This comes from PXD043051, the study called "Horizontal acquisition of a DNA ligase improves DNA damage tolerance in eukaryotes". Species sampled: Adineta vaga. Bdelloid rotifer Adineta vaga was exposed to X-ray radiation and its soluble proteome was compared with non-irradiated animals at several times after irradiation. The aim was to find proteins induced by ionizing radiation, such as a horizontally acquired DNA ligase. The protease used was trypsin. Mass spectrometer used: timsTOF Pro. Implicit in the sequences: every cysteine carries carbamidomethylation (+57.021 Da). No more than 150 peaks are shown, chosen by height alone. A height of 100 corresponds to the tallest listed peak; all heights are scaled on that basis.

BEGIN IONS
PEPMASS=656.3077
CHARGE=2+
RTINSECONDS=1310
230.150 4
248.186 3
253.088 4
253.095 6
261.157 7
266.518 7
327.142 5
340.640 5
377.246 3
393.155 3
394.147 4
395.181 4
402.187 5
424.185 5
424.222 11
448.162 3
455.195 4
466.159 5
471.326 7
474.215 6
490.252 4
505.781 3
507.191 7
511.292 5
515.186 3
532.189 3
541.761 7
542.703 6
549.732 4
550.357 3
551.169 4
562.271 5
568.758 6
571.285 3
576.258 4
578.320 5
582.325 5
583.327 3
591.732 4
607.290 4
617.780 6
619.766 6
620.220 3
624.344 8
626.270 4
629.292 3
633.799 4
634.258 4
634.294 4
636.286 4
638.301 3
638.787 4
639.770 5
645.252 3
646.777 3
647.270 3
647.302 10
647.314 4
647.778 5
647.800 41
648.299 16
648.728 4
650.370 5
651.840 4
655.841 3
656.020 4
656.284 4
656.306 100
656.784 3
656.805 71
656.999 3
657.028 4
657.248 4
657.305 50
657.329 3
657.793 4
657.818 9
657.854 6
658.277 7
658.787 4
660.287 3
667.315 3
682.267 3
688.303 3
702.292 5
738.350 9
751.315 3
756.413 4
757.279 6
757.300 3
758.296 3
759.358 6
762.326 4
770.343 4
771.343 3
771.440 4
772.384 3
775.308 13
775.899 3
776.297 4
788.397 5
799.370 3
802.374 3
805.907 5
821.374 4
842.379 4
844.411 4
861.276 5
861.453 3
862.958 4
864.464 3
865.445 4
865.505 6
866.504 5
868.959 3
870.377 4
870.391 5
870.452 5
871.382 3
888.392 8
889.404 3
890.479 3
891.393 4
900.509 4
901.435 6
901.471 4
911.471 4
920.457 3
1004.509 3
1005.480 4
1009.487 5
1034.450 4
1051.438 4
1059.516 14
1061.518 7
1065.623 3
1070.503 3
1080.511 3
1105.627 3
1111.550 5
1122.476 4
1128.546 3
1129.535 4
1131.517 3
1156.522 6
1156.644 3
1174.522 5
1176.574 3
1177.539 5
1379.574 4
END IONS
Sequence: HN[Deamidated]GTGGYSIYGGK (0.95)
Modifications: deamidation on N2
Error: +8.9 ppm
Backbone bonds with an ion: 8 of 12
Observed mass: 1310.601 Da
Annotation:
* 261.157 = y3
* 424.222 = y4
* 624.344 = y6
* 844.411 = y8
* 901.435 = y9
* 1059.516 = y11
* 1174.522 = y12
* 253.095 = b2
* 775.308 = b8
* 888.392 = b9
* 1051.438 = b10
* 1156.522 = y12-H2O
* 393.155 = b4-H2O
* 507.191 = b6-H2O
* 757.279 = b8-H2O
* 870.377 = b9-H2O
* 647.302 = precursor-H2O^2+
* 647.778 = precursor-NH3^2+
* 656.306 = precursor^2+
* 656.805 = precursor^2+ M+1
* 871.382 = b9-H2O M+1